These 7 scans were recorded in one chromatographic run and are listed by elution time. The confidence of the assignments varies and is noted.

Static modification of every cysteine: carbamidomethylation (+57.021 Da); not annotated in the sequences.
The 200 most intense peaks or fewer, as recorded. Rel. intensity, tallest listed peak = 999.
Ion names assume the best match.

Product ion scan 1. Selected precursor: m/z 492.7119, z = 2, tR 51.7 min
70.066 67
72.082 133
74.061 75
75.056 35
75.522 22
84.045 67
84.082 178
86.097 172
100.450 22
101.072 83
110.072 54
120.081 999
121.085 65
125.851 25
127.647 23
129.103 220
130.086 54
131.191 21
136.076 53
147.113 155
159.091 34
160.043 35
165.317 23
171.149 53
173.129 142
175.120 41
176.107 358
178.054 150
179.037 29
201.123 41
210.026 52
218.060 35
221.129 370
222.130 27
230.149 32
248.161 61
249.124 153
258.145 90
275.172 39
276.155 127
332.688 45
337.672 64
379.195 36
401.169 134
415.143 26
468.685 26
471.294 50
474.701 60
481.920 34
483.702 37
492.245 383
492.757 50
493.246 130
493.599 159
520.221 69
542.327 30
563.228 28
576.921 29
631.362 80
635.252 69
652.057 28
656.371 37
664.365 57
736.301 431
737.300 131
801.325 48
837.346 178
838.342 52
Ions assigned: none made
Best hit: none found

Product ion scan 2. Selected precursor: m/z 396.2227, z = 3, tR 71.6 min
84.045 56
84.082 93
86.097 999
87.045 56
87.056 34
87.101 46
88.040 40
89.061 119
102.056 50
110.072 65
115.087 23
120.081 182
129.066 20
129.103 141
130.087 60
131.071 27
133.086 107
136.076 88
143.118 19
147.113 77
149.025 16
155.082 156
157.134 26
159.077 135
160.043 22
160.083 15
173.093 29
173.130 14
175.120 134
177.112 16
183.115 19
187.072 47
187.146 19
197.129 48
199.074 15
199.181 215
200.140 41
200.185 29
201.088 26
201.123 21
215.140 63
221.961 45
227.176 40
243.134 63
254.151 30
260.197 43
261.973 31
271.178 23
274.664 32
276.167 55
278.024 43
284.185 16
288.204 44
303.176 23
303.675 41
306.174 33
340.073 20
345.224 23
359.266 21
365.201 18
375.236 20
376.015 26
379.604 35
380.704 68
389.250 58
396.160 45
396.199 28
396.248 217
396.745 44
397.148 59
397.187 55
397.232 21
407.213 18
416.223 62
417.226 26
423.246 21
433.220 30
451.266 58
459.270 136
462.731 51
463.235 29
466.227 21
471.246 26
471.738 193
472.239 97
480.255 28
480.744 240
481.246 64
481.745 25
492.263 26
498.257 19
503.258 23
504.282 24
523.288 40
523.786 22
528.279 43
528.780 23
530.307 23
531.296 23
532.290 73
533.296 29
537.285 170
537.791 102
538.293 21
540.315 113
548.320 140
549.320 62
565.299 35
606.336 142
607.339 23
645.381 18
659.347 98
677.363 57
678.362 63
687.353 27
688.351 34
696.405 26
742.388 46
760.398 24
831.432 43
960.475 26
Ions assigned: none made
Best hit: unidentified

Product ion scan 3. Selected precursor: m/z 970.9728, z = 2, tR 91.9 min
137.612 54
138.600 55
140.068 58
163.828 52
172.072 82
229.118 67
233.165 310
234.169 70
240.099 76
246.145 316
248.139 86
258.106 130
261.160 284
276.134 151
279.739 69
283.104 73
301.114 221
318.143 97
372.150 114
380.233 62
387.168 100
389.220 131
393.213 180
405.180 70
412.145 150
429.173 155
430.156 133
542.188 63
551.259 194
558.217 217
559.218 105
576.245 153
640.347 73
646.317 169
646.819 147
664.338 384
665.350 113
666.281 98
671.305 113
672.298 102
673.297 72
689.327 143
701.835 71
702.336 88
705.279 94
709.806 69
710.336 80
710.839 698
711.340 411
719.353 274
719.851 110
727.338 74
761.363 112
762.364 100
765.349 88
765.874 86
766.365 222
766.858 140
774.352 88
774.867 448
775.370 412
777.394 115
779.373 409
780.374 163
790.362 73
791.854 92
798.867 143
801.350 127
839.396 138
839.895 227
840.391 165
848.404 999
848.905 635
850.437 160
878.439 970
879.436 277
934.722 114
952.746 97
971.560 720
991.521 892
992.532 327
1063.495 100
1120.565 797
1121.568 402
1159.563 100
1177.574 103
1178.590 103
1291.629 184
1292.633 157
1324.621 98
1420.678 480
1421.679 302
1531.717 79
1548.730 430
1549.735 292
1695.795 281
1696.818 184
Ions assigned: none made
Best hit: unknown

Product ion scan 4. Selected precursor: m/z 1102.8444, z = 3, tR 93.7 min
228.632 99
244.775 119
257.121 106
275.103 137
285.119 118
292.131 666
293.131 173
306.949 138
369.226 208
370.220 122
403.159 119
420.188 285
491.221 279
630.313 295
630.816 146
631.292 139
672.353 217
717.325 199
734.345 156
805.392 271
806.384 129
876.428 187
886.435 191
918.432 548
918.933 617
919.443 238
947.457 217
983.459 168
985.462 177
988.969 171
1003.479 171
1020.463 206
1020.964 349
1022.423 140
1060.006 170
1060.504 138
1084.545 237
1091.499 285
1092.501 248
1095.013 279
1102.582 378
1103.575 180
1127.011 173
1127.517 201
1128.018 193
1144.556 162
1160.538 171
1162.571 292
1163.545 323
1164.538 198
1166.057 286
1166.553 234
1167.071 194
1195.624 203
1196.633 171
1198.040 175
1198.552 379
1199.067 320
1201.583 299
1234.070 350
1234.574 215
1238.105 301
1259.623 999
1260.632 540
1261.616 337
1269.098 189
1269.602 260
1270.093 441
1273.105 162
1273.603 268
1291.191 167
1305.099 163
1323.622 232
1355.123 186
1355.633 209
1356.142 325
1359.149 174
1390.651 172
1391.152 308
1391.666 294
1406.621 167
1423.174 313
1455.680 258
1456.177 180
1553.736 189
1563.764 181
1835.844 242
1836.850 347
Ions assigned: none made
Best hit: no reliable match

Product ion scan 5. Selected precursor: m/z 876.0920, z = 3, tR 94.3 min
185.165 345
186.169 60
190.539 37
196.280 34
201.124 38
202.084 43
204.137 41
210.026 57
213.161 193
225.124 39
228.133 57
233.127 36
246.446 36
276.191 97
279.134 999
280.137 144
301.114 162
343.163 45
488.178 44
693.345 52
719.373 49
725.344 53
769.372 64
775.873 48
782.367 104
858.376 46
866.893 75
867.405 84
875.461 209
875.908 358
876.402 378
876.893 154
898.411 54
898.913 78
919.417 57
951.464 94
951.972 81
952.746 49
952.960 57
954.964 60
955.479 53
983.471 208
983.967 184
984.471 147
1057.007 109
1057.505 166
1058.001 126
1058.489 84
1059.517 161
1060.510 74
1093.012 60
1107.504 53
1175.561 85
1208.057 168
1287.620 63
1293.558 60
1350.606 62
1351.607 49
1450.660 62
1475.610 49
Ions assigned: none made
Best hit: no peptide assigned

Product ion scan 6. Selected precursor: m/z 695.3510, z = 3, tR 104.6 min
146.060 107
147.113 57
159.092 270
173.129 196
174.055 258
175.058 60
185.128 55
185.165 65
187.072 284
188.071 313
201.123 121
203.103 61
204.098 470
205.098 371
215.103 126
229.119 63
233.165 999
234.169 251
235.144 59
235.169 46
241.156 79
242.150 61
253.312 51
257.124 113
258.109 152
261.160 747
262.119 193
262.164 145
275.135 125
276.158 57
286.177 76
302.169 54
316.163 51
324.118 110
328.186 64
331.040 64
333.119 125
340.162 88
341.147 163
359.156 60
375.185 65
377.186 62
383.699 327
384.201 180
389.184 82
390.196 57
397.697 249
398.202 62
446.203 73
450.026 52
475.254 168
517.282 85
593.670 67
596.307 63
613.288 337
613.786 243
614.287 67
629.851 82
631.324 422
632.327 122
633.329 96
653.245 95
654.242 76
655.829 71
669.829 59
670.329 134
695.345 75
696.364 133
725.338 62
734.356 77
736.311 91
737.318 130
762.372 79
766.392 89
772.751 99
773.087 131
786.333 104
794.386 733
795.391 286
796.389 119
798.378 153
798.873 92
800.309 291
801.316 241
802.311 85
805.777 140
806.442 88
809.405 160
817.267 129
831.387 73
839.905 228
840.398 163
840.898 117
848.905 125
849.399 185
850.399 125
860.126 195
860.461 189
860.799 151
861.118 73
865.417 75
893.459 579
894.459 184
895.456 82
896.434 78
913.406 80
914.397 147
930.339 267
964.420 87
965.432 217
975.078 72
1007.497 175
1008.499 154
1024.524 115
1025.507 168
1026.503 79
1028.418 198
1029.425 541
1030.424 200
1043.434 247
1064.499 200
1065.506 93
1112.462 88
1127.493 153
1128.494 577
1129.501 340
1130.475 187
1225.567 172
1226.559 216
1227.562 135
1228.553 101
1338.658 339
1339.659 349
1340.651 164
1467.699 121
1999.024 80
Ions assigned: none made
Best hit: no peptide assigned
Some peaks fit a peptide that may have been co-isolated: FLVDIFDM(ox)DEK [z=2] - 147.11 y_1; 261.16 b_2; 475.25 b_4; 653.25 y_5; 800.31 y_6; 1028.42 y_8; 1127.49 y_9

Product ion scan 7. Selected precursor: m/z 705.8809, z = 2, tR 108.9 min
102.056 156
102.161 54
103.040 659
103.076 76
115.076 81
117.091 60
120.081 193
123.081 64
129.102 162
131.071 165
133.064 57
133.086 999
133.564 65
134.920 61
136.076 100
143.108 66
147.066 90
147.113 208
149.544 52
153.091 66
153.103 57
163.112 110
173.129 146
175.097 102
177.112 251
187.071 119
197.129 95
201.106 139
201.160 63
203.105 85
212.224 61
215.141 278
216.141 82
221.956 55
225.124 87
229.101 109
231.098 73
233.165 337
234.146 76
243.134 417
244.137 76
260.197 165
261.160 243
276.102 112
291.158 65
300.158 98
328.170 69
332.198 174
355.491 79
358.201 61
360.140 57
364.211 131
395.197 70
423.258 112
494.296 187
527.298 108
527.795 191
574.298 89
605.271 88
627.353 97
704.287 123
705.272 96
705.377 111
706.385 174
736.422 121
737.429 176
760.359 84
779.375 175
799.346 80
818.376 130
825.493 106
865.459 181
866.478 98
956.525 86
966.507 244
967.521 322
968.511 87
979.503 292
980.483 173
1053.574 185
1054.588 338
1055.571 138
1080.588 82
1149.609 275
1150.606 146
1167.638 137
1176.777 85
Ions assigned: none made
Best hit: unassigned

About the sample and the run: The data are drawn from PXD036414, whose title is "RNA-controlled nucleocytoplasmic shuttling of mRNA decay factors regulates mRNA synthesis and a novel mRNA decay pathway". The sample analysed here came from Saccharomyces cerevisiae. FLAG-tagged Xrn1 interactome affinity purified from yeast, separated by SDS-PAGE, in-gel trypsin digestion, LC-MS/MS on Q Exactive. The enzyme used for digestion was trypsin. The mass spectrometer used was Q Exactive, with HCD as the fragmentation method.